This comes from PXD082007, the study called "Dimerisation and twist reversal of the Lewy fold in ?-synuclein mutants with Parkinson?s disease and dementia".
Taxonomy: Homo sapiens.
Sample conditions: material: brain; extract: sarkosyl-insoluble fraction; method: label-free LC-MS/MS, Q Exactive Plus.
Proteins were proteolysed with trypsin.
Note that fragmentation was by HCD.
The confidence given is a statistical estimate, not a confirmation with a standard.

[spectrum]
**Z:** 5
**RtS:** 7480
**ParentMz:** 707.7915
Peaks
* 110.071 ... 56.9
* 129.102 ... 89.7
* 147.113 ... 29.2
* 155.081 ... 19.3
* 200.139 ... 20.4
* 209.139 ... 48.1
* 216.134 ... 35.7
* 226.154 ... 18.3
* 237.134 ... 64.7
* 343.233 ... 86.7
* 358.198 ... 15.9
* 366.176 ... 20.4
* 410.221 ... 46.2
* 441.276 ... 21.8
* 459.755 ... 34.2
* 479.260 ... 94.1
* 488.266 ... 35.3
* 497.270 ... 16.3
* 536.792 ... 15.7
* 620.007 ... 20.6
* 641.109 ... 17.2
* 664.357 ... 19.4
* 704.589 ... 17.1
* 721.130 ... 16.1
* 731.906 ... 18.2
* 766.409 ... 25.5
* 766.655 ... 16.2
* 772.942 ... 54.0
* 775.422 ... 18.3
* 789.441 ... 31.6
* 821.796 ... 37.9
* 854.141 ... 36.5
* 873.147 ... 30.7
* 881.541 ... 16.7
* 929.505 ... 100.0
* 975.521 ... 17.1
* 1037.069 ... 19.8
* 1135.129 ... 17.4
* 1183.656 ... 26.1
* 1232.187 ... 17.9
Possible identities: {"HVEIPKDVGPPPPVSKPSEPRPSPEPQISIPVK": 0.99}
Elemental formula: C161H260N42O47 | Monoisotopic mass: 3533.9246 Da | Precursor mass error: -1.0 ppm | Share of listed intensity explained: 94% | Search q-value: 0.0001 | Protein: Pyruvate dehydrogenase protein X component, mitochondrial (PDHX, O00330) | Protein's organism: Homo sapiens | Observed mass: 3533.921 Da | Order not fixed by the main ion series: H1-V2, P5-D7, P13-V14, P17-E19, P20-E25, P26-I30, P31-V32
Ion assignments: 929.505: y17++; 479.260: b4; 129.102: y1-H2O; 343.233: y3; 237.134: b2; 110.071: immonium H; 772.942: y14++; 209.139: a2; 410.221: b7++; 821.796: y23+++; 854.141: y24+++; 216.134: int SK; 488.266: b9++; 459.755: b8++; 789.441: y22+++; 873.147: y25+++; 147.113: y1; 1183.656: y22++; 766.409: b15-H2O++; 441.276: y8++; 620.007: y17+++; 366.176: b3; 1037.069: y19++; 664.357: b19+++; 155.081: int GP; 226.154: int PK; 775.422: b15++; 731.906: b14++; 1232.187: y23++; 1135.129: y21++; 975.521: b9; 881.541: y8; 497.270: int PKDVG; 358.198: b10+++; 536.792: b10++